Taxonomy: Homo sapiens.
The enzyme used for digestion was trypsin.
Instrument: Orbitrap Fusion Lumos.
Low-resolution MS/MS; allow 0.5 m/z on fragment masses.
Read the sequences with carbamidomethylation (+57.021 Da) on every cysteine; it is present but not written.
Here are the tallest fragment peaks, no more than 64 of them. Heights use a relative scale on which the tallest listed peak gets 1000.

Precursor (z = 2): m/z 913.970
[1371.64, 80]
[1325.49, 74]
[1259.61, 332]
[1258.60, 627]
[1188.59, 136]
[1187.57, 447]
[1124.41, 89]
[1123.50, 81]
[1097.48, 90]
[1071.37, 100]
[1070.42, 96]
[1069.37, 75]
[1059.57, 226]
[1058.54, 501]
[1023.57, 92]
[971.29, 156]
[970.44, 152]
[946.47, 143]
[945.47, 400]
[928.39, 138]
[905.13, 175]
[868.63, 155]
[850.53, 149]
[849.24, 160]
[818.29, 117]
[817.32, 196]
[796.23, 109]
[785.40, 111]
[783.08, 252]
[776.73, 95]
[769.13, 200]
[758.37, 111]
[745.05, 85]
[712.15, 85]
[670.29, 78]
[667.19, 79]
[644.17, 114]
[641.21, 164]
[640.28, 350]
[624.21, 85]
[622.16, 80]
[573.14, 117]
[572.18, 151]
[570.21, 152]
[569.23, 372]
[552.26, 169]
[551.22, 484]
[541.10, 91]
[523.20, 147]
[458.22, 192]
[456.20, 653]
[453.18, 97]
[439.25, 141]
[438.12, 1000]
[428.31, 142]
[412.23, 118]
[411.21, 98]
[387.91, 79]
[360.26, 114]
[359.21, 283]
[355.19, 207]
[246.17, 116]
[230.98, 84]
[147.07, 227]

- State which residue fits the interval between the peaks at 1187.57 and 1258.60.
  Between the peaks lies a gap of 71.03, matching alanine (A), for which the residue mass is 71.04.

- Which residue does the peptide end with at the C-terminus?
  That is lysine (K).

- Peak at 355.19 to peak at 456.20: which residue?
  That is a gap of 101.01, so it matches threonine (T) (residue mass 101.05).

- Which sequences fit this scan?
  (-17.03)-QDQTLAELQNNMVLVK
Reliability: 0.99
Close rivals: n/a

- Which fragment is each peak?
  y1	147.07
y2	246.17
b3	355.19
y3	359.21
b4-H2O	438.12
b4-H2O isotope	439.25
b4	456.20
y4	458.22
b5-H2O	551.22
b5	569.23
b5 isotope	570.21
b6-H2O	622.16
b6	640.28
b6 isotope	641.21
y7	817.32
y7 isotope	818.29
prec-H2O 2+	905.13
y8-NH3	928.39
y8	945.47
y8 isotope	946.47
y9	1058.54
y9 isotope	1059.57
b10	1124.41
y10	1187.57
y10 isotope	1188.59
y11	1258.60
y11 isotope	1259.61
y12	1371.64

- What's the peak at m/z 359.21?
  m/z 359.21 is identified as y3, representing the last 3 residues (LVK), charge 1+.

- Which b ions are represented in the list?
  b3, b4, b5, b6 and b10.

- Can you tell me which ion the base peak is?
  That peak, m/z 438.12, is b4-H2O: the first 4 residues (QDQT), charge 1+ after loss of water.

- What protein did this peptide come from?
  Kinesin-like protein KIF20A (KIF20A, O95235), residues 785 to 800.